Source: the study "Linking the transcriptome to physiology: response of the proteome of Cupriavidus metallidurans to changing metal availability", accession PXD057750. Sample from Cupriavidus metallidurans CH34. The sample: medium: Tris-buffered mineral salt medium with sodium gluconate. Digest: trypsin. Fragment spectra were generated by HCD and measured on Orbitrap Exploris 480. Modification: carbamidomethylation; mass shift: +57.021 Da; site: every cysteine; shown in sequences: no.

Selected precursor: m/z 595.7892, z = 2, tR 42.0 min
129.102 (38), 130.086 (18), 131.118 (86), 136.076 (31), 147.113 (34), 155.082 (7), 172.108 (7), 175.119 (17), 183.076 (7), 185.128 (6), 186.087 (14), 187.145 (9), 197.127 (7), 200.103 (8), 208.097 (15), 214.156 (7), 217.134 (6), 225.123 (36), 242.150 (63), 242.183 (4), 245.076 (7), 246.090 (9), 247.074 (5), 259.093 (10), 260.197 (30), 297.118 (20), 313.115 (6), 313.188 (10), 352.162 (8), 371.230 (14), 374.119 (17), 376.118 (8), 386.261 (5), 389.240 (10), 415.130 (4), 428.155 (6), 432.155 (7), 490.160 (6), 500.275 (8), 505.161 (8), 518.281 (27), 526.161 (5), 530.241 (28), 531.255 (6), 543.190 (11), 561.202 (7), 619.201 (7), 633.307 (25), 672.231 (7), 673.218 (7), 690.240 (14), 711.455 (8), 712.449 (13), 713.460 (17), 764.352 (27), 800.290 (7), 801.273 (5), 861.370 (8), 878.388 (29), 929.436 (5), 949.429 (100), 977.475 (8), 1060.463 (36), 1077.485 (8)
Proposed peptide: IQANMDEELK - near certain, 99%
Modifications: none
Molecular formula: C49H83N13O19S
Error: -0.9 ppm
Intensity explained: 64%
Bond coverage: 9 of 9
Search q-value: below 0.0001
Species: Cupriavidus metallidurans
Ion assignments: y8 949.43; b2 242.15; y1-H2O 129.10; b2-NH3 225.12; y9-NH3 1060.46; y1 147.11; y2 260.20; y7 878.39; y9-H2O 2+ 530.24; y4 518.28; y6 764.35; y5 633.31; y1-NH3 130.09; DEE internal 374.12; AN internal 186.09; y3-H2O 371.23; b3 313.19; y3 389.24; EE internal 259.09; NM internal 246.09; MDEE internal 505.16; y4-H2O 500.28; MDE internal 376.12; y9 1077.49; y7-NH3 861.37; QA internal 200.10; QA-CO internal 172.11; a2 214.16; ANMD internal 432.16; DE internal 245.08; NMDE internal 490.16; MD internal 247.07